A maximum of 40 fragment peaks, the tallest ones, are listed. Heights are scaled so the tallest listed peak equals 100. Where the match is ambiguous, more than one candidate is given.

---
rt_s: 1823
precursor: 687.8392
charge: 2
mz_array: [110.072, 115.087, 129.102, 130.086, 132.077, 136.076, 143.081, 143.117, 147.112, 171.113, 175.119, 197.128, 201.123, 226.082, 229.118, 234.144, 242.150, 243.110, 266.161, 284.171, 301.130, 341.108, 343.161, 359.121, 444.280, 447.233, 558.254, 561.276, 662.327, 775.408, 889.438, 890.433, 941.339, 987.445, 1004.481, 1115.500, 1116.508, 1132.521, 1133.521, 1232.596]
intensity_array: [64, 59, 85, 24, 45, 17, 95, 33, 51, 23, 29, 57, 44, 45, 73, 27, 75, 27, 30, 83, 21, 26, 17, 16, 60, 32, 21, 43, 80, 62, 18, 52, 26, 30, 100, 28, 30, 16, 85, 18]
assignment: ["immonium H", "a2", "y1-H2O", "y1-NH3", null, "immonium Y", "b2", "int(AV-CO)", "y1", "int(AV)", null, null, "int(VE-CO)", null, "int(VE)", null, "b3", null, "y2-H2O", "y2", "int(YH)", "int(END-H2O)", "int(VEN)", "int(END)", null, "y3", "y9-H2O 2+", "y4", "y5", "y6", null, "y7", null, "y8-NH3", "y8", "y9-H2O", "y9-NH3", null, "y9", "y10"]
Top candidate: AAVENDLTNYHK, 99%
Modified residues: none
Matched intensity: 80%
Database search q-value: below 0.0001
Protein match: F-actin-capping protein subunit alpha (DPMN_121042, A0A9D4GM09)
Protein positions: 119-130
Precursor neutral mass: 1373.664 Da
Order not fixed by the main ion series: none

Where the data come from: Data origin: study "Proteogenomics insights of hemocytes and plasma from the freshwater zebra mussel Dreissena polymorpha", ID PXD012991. Sample source (organism): Dreissena polymorpha. The sample was digested using trypsin. Analysis was carried out on Q Exactive.